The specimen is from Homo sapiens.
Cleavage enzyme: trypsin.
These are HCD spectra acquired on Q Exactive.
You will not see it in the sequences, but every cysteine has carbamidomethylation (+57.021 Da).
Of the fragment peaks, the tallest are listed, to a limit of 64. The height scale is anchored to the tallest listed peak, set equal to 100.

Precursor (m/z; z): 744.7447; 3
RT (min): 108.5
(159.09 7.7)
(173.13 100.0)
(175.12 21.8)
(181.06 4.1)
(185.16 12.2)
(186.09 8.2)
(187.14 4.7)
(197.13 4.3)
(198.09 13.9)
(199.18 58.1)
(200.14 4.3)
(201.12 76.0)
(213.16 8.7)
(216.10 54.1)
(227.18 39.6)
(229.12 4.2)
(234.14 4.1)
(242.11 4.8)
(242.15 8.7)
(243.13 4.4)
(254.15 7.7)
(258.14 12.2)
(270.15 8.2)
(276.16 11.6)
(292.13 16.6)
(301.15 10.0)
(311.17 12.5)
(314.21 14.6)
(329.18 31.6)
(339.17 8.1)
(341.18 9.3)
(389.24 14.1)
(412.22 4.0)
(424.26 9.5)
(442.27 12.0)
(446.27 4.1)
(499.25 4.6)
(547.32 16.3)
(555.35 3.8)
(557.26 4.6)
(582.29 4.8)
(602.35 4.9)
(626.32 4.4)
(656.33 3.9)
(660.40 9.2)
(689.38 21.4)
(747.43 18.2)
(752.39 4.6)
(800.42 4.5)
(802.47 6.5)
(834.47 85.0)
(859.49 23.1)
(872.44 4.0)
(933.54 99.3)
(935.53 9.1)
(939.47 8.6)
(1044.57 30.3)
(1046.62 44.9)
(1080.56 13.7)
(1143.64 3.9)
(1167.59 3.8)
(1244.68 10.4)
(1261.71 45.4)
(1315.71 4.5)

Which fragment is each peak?
| m/z | ion |
|---|---|
| 276.16 | y2 +EK |
| 389.24 | y3 +I |
| 602.35 | y5 +NV |
| 689.38 | y6 +S |
| 802.47 | y7 +I |
| 859.49 | y8 +G |
| 1044.57 | y10 +GQ |
| 1143.64 | y11 +V |
| 1244.68 | y12 +T |
| 201.12 | b2 +SI |
| 314.21 | b3 +L |
| 258.14 | y2-H2O |
| 800.42 | b9-H2O |
| 173.13 | a2 |
| 301.15 | internal-SNV |
| 329.18 | internal-ATVG |

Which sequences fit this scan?
SILSSASATVATVGQGISNVIEK [very high, 99%]

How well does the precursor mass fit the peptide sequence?
theoretical_mz=744.7409; error=+5.1 ppm.

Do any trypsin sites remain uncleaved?
None.

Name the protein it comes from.
Protein FAM114A2 (FAM114A2, Q9NRY5), residues 91 to 113.